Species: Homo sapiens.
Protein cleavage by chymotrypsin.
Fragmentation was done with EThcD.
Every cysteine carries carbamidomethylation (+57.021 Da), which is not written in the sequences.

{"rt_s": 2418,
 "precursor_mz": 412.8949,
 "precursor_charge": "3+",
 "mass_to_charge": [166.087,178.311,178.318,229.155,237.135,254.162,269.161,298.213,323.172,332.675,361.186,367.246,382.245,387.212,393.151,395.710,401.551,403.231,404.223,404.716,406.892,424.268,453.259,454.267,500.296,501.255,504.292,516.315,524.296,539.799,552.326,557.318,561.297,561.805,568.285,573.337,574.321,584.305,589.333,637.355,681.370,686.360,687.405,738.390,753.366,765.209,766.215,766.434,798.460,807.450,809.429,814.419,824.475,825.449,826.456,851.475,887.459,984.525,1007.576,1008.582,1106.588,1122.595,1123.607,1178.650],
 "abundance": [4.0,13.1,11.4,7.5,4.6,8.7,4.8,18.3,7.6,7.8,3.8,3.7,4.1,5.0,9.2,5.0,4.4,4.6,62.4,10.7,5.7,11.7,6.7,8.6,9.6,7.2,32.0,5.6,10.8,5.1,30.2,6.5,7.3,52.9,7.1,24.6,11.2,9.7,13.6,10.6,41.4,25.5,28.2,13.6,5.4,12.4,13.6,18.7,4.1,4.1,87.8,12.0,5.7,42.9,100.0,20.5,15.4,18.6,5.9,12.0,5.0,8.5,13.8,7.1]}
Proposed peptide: VHLGQEGIRDL
Match confidence: 99%
Runners-up: none
Modified residues: none
Elemental formula: C53H89N17O17
Error: +0.5 ppm
Bond coverage: 10 of 10
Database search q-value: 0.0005
From protein: FRAS1-related extracellular matrix protein 2 (FREM2, Q5SZK8)
Position in protein: 1383-1393
Precursor neutral mass: 1235.663 Da
Order not fixed by the main ion series: none
Interpreted peaks:
| m/z | ion |
|---|---|
| 561.805 | c(10)(2+) |
| 681.370 | c(6) |
| 504.292 | c(9)(2+) |
| 552.326 | c(5) |
| 686.360 | z(6) |
| 573.337 | y(5) |
| 851.475 | c(8) |
| 984.525 | z(9) |
| 887.459 | y(8) |
| 738.390 | c(7) |
| 814.419 | z(7) |
| 424.268 | c(4) |
| 500.296 | z(4) |
| 254.162 | c(2) |
| 1122.595 | c(10) |
| 332.675 | b(6)(2+) |
| 561.297 | z(10)(2+) |
| 557.318 | z(5) |
| 1007.576 | c(9) |
| 406.892 | parent-18(3+) |
| 516.315 | y(4) |
| 387.212 | z(3) |
| 237.135 | b(2) |
| 403.231 | y(3) |
| 361.186 | b(7)(2+) |
| 367.246 | c(3) |